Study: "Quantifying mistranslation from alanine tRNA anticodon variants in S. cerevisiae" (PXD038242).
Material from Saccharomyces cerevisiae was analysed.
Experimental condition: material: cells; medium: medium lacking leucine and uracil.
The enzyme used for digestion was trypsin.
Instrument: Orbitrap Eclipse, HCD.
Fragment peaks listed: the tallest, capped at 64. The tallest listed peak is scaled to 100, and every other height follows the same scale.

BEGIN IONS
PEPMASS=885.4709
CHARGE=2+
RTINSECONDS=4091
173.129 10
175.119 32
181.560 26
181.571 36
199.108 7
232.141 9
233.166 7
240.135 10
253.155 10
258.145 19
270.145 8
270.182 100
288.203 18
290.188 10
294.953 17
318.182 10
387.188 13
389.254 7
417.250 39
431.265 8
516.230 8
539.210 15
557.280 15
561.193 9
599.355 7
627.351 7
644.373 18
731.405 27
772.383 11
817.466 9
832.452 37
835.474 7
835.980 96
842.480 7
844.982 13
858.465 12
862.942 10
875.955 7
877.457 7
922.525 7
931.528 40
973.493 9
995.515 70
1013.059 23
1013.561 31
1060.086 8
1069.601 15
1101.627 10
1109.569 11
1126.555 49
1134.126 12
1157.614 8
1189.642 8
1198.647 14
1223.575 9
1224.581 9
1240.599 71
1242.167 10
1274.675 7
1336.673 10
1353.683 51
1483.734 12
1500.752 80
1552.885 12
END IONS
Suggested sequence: VK[+42.0106]FLNMYTSGK[+42.0106]EIR (90%)
Chemical formula: C80H128N20O23S | Precursor error: +5.1 ppm | Intensity explained: 52% | From protein: Nucleolar GTP-binding protein 2 (NOG2, P53742) | Organism: Saccharomyces cerevisiae | Measured neutral mass: 1768.927 Da | Residues whose order the peaks leave open: V1-K2, G10-K11
Fragment matches: y1+ 175.12, b2-NH3+ 253.16, b2+ 270.18, y2+ 288.20, internal K[+42.0106]F-CO 290.19, internal K[+42.0106]F 318.18, a3+ 389.25, b3+ 417.25, internal K[+42.0106]FL 431.27, b5-NH3+ 627.35, b5+ 644.37, y6+ 731.41, y7+ 832.45, y8+ 995.52, b9+ 1126.56, y10-NH3+ 1223.58, y10-NH3+ 13C 1224.58, y10+ 1240.60, b11-NH3+ 1336.67, b11+ 1353.68, y12-NH3+ 1483.73, y12+ 1500.75